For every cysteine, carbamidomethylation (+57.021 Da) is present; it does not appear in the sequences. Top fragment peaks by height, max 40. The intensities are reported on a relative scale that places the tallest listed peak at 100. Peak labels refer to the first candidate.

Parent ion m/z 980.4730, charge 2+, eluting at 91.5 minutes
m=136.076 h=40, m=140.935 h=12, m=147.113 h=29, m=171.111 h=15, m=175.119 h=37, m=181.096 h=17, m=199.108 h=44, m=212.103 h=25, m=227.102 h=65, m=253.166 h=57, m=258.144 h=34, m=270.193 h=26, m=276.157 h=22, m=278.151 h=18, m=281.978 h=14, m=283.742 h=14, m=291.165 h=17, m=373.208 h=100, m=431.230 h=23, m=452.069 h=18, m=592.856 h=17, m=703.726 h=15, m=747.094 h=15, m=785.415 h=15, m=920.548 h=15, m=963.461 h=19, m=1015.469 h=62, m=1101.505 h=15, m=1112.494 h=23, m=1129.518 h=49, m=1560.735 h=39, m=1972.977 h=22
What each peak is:
imm Y	136.076
y1	147.113
int PT-H2O	181.096
int PT	199.108
int NP	212.103
int PE	227.102
b2-NH3	253.166
y2-H2O	258.144
b2	270.193
y2	276.157
y3	373.208
b8	1015.469
b9-NH3	1112.494
b9	1129.518
Matches:
1. IRPEMWSDNPPTYPEK 90%
Elemental formula: C88H130N22O27S
Precursor mass error: +6.0 ppm
Intensity explained: 64%
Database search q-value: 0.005
Source protein: Phosphoglycerate mutase-like protein (CHLRE_03g165900v5, A0A2K3DWR3)
Organism: Chlamydomonas reinhardtii
Neutral mass: 1958.931 Da
Residues whose order the peaks leave open: I1-R2, P3-D8, P10-Y13

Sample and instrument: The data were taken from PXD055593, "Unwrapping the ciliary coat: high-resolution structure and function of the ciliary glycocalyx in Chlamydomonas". Source organism: Chlamydomonas reinhardtii. Experimental condition: strain: M32; genotype: wild type; material: isolated cilia. Protein digestion was performed with trypsin. Spectra from Q Exactive HF, fragmentation method HCD.